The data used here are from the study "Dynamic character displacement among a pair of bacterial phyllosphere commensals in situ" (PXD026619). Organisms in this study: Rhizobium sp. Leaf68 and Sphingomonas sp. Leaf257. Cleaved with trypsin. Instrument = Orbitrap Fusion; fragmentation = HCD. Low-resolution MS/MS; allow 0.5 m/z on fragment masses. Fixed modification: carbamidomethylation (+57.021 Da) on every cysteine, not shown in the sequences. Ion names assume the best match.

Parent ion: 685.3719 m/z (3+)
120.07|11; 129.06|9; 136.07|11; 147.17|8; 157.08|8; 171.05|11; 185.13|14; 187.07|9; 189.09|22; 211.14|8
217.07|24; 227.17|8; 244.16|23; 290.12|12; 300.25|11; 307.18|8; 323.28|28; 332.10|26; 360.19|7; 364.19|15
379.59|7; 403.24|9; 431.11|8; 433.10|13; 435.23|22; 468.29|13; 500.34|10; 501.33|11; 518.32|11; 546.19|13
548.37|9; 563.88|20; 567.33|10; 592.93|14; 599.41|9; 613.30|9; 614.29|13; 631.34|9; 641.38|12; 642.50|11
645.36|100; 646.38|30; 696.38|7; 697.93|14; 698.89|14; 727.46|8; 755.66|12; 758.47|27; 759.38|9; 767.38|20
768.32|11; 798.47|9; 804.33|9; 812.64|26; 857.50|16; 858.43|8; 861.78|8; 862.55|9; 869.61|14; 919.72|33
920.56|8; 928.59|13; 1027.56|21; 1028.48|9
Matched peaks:
147.17	y1
307.18	y2
364.19	y3
435.23	y4
548.37	y5
645.36	y6
323.28	y6 2+
758.47	y7
379.59	y7 2+
857.50	y8
928.59	y9
185.13	b2
300.25	b3
468.29	b5
567.33	b6
696.38	b7
767.38	b8
563.88	b11 2+
599.41	b12 2+
290.12	y2-NH3
157.08	a2
1027.56	b10 or y10
136.07	Imm-Y
646.38	y6 13C
759.38	y7 13C
768.32	b8 13C
858.43	y8 13C
ID: LADPAVEAPYVAVLPIAGCK (99%)
Mods: only the fixed ones
Elemental formula: C94H152N22O27S
Monoisotopic mass: 2053.0918 Da
Intensity explained: 50%
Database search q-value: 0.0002
Residues whose order the peaks leave open: L1-A2, P4-A5, P9-V11